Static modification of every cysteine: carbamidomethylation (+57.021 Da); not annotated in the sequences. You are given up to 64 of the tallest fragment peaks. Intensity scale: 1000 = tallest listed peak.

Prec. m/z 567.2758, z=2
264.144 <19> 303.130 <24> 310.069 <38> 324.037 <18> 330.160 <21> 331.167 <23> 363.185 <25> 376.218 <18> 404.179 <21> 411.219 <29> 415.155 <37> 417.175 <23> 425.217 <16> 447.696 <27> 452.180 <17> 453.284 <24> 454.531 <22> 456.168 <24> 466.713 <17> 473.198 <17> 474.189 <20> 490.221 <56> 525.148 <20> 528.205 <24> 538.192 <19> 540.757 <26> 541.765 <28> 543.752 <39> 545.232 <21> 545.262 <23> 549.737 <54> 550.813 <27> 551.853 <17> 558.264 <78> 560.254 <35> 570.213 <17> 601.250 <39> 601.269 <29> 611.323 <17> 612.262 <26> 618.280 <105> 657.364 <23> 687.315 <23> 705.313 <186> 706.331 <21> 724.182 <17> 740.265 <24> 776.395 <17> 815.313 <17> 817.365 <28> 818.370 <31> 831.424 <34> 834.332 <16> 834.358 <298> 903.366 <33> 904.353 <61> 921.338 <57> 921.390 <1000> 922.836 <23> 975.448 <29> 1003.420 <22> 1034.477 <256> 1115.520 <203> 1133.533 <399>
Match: VISESQNNDK (99%)
Modifications: none
Formula: C45H76N14O20
Calculated monoisotopic mass: 1132.5360 Da
Share of listed intensity explained: 65%
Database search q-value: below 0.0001
Protein match: Enoyl-[acyl-carrier-protein] reductase, mitochondrial (ETR1, P38071)
Residues the ladder does not order: N7-K10
Explained peaks:
m/z 411.219: b4-H2O
m/z 473.198: y4-NH3
m/z 490.221: y4
m/z 558.264: prec-H2O 2+
m/z 601.250: y5-NH3
m/z 618.280: y5
m/z 687.315: y6-H2O
m/z 705.313: y6
m/z 834.358: y7
m/z 903.366: y8-H2O
m/z 904.353: y8-NH3
m/z 921.390: y8
m/z 1034.477: y9
m/z 1133.533: prec

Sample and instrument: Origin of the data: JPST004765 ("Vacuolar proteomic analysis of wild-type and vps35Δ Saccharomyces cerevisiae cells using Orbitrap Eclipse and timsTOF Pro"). Organism of origin: Saccharomyces cerevisiae. Conditions of this sample: strain: BY4741; material: isolated vacuoles; genotype: wild type; time: stationary phase. Digested with trypsin.